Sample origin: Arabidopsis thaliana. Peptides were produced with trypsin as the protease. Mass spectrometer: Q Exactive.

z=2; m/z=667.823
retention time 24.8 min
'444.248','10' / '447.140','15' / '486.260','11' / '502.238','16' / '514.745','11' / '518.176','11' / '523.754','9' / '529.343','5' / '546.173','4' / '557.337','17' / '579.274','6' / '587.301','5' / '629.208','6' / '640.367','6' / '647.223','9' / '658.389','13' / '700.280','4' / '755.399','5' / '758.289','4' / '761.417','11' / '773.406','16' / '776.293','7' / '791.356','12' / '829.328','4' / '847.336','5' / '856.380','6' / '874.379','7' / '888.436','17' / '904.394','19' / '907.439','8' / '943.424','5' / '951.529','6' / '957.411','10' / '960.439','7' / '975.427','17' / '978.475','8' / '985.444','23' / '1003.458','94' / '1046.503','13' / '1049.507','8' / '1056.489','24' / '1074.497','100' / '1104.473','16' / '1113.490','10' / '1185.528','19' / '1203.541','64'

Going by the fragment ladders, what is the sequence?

With m/z 667.823 and charge 2+, the precursor has a neutral mass of 1333.631 Da.

b series from the N-terminal end, starting value H+ (1.007):
b? 444.248: +443.241 = residues left unassigned
b? 557.337: +113.089 = L/I
b? 658.389: +101.052 = T
b? 773.406: +115.017 = D
b? 888.436: +115.030 = D
b? 1003.458: +115.022 = D
b? 1074.497: +71.039 = A
b? 1203.541: +129.044 = E
How far from the last b ion to MH+ minus water? 113.09 = L/I

From these steps alone: <443.241>LTDDDAEL. Read L as L or I.

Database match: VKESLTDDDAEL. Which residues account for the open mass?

443.241 Da is VKES, whose residues add up to 443.238.
Whole peptide: calculated 1333.625 Da, measured 1333.631.

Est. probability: 99%
Peak annotations: 444.25 is b4+, 447.14 is int. TDDD, 502.24 is b9++, 557.34 is b5+, 640.37 is b6-H2O+, 658.39 is b6+, 755.40 is b7-H2O+, 773.41 is b7+, 888.44 is b8+, 985.44 is b9-H2O+, 1003.46 is b9+, 1046.50 is a10+, 1056.49 is b10-H2O+, 1074.50 is b10+, 1185.53 is b11-H2O+, 1203.54 is b11+